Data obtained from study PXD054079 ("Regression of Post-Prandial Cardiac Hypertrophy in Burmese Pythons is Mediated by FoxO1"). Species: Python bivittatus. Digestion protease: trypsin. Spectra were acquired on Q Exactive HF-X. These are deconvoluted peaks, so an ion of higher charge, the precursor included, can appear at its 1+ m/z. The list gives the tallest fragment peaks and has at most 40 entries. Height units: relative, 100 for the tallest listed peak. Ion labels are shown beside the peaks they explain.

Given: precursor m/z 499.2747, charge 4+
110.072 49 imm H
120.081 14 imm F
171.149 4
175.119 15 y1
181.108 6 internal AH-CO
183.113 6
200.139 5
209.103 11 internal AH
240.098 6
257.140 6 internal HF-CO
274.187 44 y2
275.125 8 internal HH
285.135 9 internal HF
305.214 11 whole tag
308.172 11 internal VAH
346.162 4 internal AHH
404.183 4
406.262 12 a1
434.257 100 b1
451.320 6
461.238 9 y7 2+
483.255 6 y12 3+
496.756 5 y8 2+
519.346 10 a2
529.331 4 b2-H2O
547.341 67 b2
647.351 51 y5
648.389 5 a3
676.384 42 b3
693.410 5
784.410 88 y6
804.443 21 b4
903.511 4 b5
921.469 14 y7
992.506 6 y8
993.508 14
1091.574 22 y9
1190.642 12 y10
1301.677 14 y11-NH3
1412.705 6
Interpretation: (+304.21)-ELEQVVAHHFPEVR
Certainty: confident, 99%
PTMs: a TMTpro tag on the N-terminus
Elemental formula: C84[13C]7H141N23[15N]2O25
Theoretical neutral mass: 1993.0706 Da
Mass error: -0.5 ppm
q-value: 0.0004
From protein: BOS complex subunit NCLN (NCLN, A0A9F3W2X9)
Measured neutral mass: 1993.070 Da
Order taken from the database: F10-E12